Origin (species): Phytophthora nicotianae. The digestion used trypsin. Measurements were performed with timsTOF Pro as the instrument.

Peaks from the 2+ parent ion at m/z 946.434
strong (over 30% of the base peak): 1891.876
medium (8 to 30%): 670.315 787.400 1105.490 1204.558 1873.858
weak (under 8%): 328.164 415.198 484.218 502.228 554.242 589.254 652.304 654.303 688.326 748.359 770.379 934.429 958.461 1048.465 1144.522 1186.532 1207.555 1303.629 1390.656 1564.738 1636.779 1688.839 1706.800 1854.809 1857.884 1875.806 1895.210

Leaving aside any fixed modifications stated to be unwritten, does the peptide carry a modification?
No modifications to list.

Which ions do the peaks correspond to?
748.359 y7+ | 934.429 y9+ | 1048.465 y10+ | 1105.490 y11+ | 1204.558 y12+ | 1303.629 y13+ | 1390.656 y14+ | 1564.738 y16+ | 1706.800 y18+ | 328.164 b4+ | 415.198 b5+ | 502.228 b6+ | 589.254 b7+ | 688.326 b8+ | 787.400 b9+ | 958.461 b11+ | 1144.522 b13+ | 1186.532 y12-H2O+ | 484.218 b6-H2O+ | 670.315 b8-H2O+ | 770.379 b9-NH3+ | 1891.876 prec+

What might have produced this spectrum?
NAAASSSVVGNDAGNDSVTR
Certainty: 99%

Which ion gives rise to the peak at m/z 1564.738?
m/z 1564.738 = y16+; the last 16 residues (SSSVVGNDAGNDSVTR), charge 1+.